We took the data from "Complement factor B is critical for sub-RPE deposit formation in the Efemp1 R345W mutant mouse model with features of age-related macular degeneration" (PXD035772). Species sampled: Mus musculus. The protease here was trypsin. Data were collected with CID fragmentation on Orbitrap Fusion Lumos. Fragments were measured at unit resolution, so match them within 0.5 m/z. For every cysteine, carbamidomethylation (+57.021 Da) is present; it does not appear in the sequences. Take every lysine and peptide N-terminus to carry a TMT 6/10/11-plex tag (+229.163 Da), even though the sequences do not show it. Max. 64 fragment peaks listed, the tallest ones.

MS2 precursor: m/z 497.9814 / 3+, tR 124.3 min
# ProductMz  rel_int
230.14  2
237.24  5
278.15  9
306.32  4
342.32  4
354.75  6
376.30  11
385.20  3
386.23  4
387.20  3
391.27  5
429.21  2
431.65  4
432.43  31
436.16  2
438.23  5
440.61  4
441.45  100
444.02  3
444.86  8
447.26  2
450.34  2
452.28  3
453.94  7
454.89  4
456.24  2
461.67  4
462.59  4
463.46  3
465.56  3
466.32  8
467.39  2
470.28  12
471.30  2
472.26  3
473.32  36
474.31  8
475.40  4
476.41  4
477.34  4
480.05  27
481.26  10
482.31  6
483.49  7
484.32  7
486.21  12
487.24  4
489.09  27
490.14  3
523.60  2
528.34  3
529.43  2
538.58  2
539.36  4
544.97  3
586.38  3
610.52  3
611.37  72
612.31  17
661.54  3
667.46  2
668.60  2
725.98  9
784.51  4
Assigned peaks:
y6 2+ 441.45
b4 611.37
y2 473.32
y6-H2O 2+ 432.43
b4 iso1 612.31
y1 376.30
y2 iso1 474.31
b2 386.23
y5 784.51
y3 586.38
ID: GVPQPPTLPK, probability 0.99
Molecular formula: C64[13C]8H120N14[15N]2O17; Error: -0.2 ppm; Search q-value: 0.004; Protein match: Btk-PH-domain binding protein (Mllt1, Q9ERL0); Position in protein: 264-273; Organism: Mus musculus; Precursor neutral mass: 1490.922 Da